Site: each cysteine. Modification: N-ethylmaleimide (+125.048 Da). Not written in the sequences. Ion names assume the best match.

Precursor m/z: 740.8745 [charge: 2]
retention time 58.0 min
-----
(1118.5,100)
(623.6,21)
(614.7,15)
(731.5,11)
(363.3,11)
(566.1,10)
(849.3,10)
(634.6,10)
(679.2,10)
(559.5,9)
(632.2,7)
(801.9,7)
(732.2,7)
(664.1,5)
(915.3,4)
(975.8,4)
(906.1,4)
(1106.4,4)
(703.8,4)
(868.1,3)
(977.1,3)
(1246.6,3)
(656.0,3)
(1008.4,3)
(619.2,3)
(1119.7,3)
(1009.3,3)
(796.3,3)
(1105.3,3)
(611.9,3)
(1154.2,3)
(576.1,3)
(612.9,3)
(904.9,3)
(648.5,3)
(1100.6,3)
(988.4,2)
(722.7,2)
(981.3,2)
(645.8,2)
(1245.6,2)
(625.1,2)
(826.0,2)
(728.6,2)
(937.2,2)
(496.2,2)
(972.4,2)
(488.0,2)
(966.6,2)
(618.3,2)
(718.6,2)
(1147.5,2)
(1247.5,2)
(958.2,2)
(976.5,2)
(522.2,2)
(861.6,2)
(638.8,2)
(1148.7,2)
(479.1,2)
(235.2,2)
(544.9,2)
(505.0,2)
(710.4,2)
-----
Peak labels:
479.1: y4
566.1: y5 +S
679.2: y6 +I
849.3: y8 +GI
1118.5: y11 +PGD
559.5: y11^2
623.6: y12^2 +Q
363.3: b3 +YAQ
632.2: b6 +PGD
915.3: b9 +GII
614.7: y12-H2O^2
1245.6: b12-H2O
731.5: prec-H2O^2
Top hit: YAQPGDGIISFNAK (very likely)
Modifications: none
Molecular formula: C67H101N17O21
Theoretical neutral mass: 1479.7358 Da
Precursor mass error: -0.9 ppm
Matched intensity: 59%
Measured neutral mass: 1479.734 Da
Stretches of unproven order: Y1-A2, P4-D6, G7-I8, F11-K14

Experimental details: Digestion protease: trypsin. Mass spectrometer Orbitrap Fusion Lumos, fragmentation CID. The fragment scans are low resolution (about ±0.5 m/z).